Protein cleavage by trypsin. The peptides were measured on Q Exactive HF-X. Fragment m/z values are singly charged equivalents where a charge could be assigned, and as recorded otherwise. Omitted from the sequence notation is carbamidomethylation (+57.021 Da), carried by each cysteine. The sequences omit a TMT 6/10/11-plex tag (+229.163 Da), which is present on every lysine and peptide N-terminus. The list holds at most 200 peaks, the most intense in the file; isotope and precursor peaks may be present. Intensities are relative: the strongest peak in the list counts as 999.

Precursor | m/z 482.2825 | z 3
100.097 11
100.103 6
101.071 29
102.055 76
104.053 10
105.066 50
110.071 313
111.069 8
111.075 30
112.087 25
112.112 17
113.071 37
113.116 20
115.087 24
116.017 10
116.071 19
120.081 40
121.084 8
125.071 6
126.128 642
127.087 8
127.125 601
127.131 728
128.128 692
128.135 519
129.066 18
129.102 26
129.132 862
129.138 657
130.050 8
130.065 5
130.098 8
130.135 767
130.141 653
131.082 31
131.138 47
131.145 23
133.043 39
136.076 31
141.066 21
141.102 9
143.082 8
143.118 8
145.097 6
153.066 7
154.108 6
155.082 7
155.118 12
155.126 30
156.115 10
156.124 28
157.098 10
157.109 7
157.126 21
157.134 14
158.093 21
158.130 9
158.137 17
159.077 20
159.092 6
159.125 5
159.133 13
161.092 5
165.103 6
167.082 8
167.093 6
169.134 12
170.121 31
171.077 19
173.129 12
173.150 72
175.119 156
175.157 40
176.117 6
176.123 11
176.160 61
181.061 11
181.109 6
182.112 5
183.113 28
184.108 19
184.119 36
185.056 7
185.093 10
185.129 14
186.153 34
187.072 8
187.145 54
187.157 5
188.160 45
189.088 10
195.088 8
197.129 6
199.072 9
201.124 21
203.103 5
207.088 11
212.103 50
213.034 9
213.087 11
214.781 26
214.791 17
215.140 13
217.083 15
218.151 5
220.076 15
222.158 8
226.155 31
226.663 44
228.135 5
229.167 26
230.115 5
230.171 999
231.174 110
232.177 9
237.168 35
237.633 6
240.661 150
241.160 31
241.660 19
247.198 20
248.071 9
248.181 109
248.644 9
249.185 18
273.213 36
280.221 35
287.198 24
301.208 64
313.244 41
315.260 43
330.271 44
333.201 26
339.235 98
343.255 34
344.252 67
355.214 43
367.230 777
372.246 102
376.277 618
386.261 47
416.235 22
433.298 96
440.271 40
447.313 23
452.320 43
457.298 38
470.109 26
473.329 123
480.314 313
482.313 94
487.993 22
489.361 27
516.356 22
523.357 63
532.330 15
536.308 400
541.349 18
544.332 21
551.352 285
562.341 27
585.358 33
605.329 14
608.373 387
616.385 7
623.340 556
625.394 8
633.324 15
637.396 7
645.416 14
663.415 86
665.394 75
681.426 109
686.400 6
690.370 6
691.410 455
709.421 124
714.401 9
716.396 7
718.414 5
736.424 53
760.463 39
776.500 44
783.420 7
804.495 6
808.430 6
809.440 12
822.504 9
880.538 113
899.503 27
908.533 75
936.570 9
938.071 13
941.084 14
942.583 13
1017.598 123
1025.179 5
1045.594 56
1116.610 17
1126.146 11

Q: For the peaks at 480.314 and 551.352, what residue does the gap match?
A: The spacing of 71.038 matches alanine (A), whose residue mass is 71.037.

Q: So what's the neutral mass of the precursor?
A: Using (m/z − 1.00728) × 3, the mass is 1443.826 Da.

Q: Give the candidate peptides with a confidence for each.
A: HLAGTLSCK (0.99)

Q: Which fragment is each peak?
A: y1+ 376.277; y2+ 536.308; y3+ 623.340; y4+ 736.424; b1+ 367.230; b1++ 184.119; b2+ 480.314; b2++ 240.661; b3+ 551.352; b4+ 608.373; b5+ 709.421; b5++ 355.214; b6+ 822.504; y3-H2O+ 605.329; y4-H2O+ 718.414; b5-H2O+ 691.410; b6-H2O+ 804.495; a1+ 339.235; a2+ 452.320; a3+ 523.357; a5+ 681.426; AG-CO internal 101.071; AG internal 129.066; GT-CO internal 131.082; GT-H2O internal 141.066; LA-CO internal 157.134; GT internal 159.077; LS-CO internal 173.129; LS-H2O internal 183.113; LA internal 185.129; TL-CO internal 187.145; TL-H2O internal 197.129; LS internal 201.124; AGT-H2O internal 212.103; TL internal 215.140; SC-CO internal 220.076; AGT internal 230.115; SC internal 248.071; immonium H 110.071; immonium C(cam) 133.043; tag ion 230.171; reporter ion 126.128; reporter ion 127.125; reporter ion 127.131; reporter ion 128.128; reporter ion 128.135; reporter ion 129.132; reporter ion 129.138; reporter ion 130.135; reporter ion 130.141; reporter ion 131.138; reporter ion 131.145; immonium H isotope 111.075; tag ion isotope 231.174; tag ion 2nd isotope 232.177; b2++ isotope 241.160; b2++ 2nd isotope 241.660

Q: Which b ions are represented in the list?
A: b1, b2, b3, b4, b5 and b6.

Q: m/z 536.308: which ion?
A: Ion y2+ is the peak at m/z 536.308: the last 2 residues (CK), charge 1+.

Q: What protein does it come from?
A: GTP-binding protein REM 2 (REM2, Q8IYK8), residues 246 to 254.